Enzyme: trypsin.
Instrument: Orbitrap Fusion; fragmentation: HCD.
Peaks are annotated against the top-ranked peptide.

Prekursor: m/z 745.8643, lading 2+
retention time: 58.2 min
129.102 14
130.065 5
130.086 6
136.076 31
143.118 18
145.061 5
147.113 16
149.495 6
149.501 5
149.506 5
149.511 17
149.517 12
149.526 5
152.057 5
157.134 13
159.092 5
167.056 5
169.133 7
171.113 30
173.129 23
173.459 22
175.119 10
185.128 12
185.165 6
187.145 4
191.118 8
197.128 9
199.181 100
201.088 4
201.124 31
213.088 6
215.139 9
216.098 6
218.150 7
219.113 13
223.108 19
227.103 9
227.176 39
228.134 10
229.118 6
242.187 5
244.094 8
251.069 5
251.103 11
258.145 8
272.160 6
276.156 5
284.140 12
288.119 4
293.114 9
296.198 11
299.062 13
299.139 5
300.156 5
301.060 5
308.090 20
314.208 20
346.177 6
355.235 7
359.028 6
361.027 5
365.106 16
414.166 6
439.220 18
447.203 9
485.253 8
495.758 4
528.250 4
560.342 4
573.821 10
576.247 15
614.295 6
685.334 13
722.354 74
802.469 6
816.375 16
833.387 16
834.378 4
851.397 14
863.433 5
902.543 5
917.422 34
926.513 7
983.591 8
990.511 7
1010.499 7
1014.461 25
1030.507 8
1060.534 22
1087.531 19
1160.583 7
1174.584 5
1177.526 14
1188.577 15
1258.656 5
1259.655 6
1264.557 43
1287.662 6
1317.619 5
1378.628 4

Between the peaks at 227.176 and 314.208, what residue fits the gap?
The match is serine (S): gap 87.032, residue mass 87.032.

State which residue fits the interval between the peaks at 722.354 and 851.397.
gap=129.043; residue=glutamate (E); residue mass=129.043

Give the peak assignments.
y1 +K 147.113, y2 +E 276.156, y3 +Y 439.220, y5 +PW 722.354, y6 +E 851.397, y7 +Y 1014.461, y8 +Y 1177.526, y9 +S 1264.557, b2 +LL 227.176, b3 +S 314.208, y1-H2O 129.102, y1-NH3 130.086, y2-H2O 258.145, y6-H2O 833.387, b3-H2O 296.198, a2 199.181, internal SYY 414.166, internal PWY 447.203, internal YEPW 576.247, imm. Y 136.076, imm. W 159.092

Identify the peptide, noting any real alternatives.
LLSYYEPWYEK
Match probability: 0.99
Also possible: -

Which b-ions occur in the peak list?
b2 and b3.

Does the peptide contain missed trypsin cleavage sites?
None present.

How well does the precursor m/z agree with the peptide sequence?
theoretical_mz=745.8637; error=+0.7 ppm.